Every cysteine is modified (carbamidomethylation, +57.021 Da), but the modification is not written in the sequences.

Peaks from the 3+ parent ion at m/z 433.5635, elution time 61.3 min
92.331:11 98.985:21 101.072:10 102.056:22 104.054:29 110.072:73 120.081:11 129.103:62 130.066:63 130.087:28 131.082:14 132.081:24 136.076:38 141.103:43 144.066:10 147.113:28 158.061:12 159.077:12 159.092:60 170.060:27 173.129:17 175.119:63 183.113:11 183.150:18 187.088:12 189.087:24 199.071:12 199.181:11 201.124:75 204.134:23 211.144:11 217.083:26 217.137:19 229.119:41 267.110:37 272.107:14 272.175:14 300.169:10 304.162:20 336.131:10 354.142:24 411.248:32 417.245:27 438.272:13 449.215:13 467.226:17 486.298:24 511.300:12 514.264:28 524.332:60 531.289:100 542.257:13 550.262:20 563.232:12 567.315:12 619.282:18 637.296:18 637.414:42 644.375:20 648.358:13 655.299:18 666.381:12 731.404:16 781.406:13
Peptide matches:
  HESLTSLNLER	0.99
Modifications: none; Precursor mass error: +4.6 ppm; Share of listed intensity explained: 32%; Neutral mass: 1297.669 Da
Peak annotations:
531.289,y4
110.072,immonium H
175.119,y1
267.110,b2
514.264,y4-NH3
417.245,y3
354.142,b3
102.056,immonium E
304.162,y2
644.375,y5
550.262,b5-H2O
655.299,b6
637.296,b6-H2O
467.226,b4
731.404,y6
449.215,b4-H2O
336.131,b3-H2O

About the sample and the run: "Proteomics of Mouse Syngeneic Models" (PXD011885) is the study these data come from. Sample source (organism): Mus musculus. The sample: strain: RENCA; tumor type: renal cancer; extract: membrane-enriched fraction. Protease: trypsin. Acquisition details: instrument Q Exactive, fragmentation HCD.